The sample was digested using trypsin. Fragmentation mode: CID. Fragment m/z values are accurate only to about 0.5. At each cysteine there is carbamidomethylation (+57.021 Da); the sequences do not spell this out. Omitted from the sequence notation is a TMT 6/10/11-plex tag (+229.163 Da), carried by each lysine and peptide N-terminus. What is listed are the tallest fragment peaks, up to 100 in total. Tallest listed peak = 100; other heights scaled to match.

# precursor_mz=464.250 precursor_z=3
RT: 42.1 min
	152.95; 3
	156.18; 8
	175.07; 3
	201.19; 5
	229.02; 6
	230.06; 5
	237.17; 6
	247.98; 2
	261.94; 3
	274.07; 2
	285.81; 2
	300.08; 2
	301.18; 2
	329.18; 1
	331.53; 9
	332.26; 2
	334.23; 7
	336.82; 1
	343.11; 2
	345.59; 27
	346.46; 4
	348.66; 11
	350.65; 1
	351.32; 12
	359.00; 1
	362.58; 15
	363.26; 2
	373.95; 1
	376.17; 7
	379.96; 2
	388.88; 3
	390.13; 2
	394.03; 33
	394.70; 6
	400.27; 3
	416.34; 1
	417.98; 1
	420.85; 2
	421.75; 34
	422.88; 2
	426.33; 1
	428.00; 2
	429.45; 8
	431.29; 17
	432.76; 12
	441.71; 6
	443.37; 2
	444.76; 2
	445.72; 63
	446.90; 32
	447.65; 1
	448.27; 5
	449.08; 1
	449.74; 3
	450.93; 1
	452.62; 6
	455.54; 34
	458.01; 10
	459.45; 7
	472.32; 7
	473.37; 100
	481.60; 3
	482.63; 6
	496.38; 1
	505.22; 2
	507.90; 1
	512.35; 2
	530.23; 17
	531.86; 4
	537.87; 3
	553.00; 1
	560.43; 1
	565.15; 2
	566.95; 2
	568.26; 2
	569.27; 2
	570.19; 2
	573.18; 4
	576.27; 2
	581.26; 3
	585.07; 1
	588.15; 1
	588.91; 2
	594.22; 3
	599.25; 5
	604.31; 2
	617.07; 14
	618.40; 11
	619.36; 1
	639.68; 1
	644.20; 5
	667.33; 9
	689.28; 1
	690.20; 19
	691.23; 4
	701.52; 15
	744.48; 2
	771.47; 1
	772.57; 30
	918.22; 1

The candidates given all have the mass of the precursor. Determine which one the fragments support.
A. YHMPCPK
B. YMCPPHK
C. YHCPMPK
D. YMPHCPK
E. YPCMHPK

C

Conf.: probable, 90%
Annotated peaks:
y1+ 376.17
y2+ 473.37
y4+ 701.52
y4++ 351.32
y5++ 431.29
b2+ 530.23
b3+ 690.20
b3++ 345.59
b4++ 394.03
b3+ 13C 691.23